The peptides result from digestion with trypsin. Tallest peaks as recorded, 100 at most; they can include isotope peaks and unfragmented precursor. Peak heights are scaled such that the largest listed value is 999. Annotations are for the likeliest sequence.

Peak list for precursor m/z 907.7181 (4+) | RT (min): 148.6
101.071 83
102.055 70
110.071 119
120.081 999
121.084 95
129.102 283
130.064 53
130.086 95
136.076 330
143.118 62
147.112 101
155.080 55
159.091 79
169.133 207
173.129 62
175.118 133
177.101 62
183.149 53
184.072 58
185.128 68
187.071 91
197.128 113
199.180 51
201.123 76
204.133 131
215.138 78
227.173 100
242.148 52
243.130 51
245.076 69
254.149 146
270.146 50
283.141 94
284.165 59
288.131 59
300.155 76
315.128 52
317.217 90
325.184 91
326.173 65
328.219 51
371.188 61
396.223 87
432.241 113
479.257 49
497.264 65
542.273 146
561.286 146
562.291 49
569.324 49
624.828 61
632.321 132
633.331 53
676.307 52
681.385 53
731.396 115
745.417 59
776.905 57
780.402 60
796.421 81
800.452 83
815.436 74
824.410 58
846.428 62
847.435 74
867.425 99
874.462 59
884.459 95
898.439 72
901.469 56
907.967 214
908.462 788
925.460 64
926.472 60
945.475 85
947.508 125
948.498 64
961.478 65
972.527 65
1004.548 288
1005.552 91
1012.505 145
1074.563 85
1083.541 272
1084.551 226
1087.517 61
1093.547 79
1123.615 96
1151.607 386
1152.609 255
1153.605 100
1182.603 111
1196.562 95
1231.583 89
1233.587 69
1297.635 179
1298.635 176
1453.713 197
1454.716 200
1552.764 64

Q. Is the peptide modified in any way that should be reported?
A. Yes, the peptide has oxidation on H29.

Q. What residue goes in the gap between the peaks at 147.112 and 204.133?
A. The step is 57.021; glycine (G) has residue mass 57.021 and matches it.

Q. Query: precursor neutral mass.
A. Using (m/z − 1.00728) × 4, the mass is 3626.843 Da.

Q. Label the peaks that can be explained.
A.
101.071,imm(Q)
102.055,imm(E)
110.071,imm(H)
120.081,imm(F)
121.084,imm(F) isotope
129.102,y1-H2O
130.086,y1-NH3
147.112,y1
169.133,int(PV-CO)
185.128,int(AL)
187.071,int(DA)
197.128,int(PV)
204.133,y2
215.138,int(LT)
245.076,int(DE)
254.149,int(PVG)
300.155,int(LDA)
317.217,y3
325.184,int(PVGA)
371.188,int(VGVD)
396.223,int(PVGAA)
432.241,y4
542.273,y10++
561.286,y5
562.291,y5 isotope
624.828,b12++
632.321,y6
731.396,y7
776.905,y15++
800.452,b8
815.436,b17-H2O++
867.425,y8-NH3
884.459,y8
925.460,y18-H2O++
947.508,b9
1004.548,b10
1005.552,b10 isotope
1012.505,y9
1083.541,y10
1084.551,y10 isotope
1123.615,a11
1151.607,b11
1152.609,b11 isotope
1153.605,b11 2nd isotope
1182.603,y11
1297.635,y12
1298.635,y12 isotope
1453.713,y14
1454.716,y14 isotope
1552.764,y15

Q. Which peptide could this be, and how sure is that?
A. KLDALTTGFGFPVGAATLADEVGVDVAQH(+15.99)VAEDLGK
Est. probability: 90%

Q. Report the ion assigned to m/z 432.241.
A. The peak at m/z 432.241 belongs to y4, i.e. the last 4 residues (DLGK), charge 1+.

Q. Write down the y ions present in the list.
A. y1, y2, y3, y4, y5, y6, y7, y8, y9, y10, y11, y12, y14 and y15.

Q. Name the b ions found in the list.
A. b8, b9, b10, b11 and b12.

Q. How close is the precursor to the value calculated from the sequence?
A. Error -1.0 ppm vs. calculated m/z 907.7190.